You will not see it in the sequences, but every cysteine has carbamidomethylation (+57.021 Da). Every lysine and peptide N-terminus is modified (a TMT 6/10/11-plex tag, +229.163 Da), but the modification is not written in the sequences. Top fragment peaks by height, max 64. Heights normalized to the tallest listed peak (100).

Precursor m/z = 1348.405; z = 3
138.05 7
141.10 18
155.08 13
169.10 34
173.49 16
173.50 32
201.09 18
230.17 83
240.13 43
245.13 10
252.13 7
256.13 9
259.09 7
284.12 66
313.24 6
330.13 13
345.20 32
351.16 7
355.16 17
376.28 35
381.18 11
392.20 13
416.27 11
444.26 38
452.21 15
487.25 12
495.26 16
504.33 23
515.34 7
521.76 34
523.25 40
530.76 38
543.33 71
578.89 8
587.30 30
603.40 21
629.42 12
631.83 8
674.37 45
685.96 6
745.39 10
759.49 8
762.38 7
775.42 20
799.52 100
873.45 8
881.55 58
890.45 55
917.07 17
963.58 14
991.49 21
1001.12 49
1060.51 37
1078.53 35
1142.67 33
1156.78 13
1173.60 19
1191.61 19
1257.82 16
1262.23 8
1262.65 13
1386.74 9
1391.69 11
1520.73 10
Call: DVVMTDTSIAEEPAAPGEPAAPFFITKPVVQK [0.99]
Calculated monoisotopic mass: 4042.1945 Da
Backbone bonds with an ion: 24 of 31
Precursor neutral mass: 4042.193 Da
Peak assignments: 141.10: int PA-CO; 155.08: int PG; 169.10: int PA; 201.09: int AE; 230.17: cleaved tag; 240.13: int PAA; 245.13: int PF; 259.09: int EE; 284.12: int PGE; 330.13: int AEE; 345.20: b_1; 355.16: int APGE; 376.28: y_1; 381.18: int PGEP; 392.20: int PFF; 416.27: a_2; 444.26: b_2; 452.21: int PGEPA; 504.33: y_2; 515.34: a_3; 523.25: int PAAPGE; 543.33: b_3; 578.89: y_6++; 603.40: y_3; 629.42: y_7++; 674.37: b_4; 685.96: y_8++; 759.49: y_9++; 775.42: b_5; 799.52: y_5; 881.55: y_11++; 890.45: b_6; 917.07: y_12++; 963.58: int PFFITK; 991.49: b_7; 1001.12: y_14++; 1060.51: b_8-H2O; 1078.53: b_8; 1142.67: y_17++; 1156.78: y_6; 1173.60: b_9-H2O; 1191.61: b_9; 1257.82: y_7; 1262.23: y_20++; 1262.65: b_10; 1391.69: b_11; 1520.73: b_12

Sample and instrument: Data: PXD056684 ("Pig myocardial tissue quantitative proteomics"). The material is from Sus scrofa domesticus. Recorded for this sample: strain: Large White; material: myocardial tissue. Protease for the digest: trypsin. Spectra were acquired by HCD fragmentation; the instrument was Orbitrap Fusion.